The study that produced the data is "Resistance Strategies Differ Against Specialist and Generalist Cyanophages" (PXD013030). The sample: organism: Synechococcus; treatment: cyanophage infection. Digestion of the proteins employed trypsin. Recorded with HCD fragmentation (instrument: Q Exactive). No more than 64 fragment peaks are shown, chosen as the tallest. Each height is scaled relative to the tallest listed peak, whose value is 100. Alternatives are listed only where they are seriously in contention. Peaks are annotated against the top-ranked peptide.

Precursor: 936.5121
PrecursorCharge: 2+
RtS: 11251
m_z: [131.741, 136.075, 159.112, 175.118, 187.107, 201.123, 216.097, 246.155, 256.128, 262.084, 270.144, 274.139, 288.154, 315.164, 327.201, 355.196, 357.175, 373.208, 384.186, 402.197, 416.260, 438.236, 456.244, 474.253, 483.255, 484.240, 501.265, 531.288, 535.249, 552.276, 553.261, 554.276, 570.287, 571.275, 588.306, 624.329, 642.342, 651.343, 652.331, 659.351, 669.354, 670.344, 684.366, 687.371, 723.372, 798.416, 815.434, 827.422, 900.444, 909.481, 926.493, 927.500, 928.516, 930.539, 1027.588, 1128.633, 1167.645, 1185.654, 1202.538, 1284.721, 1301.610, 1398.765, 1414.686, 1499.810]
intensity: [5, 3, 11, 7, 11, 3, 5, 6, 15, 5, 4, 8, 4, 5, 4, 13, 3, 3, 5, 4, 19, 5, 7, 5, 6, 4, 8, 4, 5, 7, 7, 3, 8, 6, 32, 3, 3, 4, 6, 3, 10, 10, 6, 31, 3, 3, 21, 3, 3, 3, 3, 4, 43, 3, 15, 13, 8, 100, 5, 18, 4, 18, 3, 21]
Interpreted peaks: 175.118 is y1; 246.155 is y2; 416.260 is y4; 531.288 is y5; 815.434 is y8; 928.516 is y9; 1027.588 is y10; 1128.633 is y11; 1398.765 is y14; 1499.810 is y15; 187.107 is b2; 274.139 is b3; 373.208 is b4; 474.253 is b5; 687.371 is b7; 1185.654 is b12; 1284.721 is b13; 798.416 is y8-17; 256.128 is b3-18; 355.196 is b4-18; 456.244 is b5-18; 570.287 is b6-18; 571.275 is b6-17; 669.354 is b7-18; 670.344 is b7-17; 827.422 is b9-18; 926.493 is b10-18; 1167.645 is b12-18; 159.112 is a2; 927.500 is p-18^2; 201.123 is internal-VT; 216.097 is internal-TN; 270.144 is internal-SVT-18; 288.154 is internal-SVT; 315.164 is internal-VTN; 357.175 is internal-DGIA; 402.197 is internal-SVTN
Candidates, best first:
  SVSVTNVGTVLQVGDGIAR (0.99)
Modifications: none
Chemical formula: C79H138N24O28
Precursor error: -0.9 ppm
Bonds covered: 15 of 18
Stretches of unproven order: S1-V2, N6-V7, G16-I17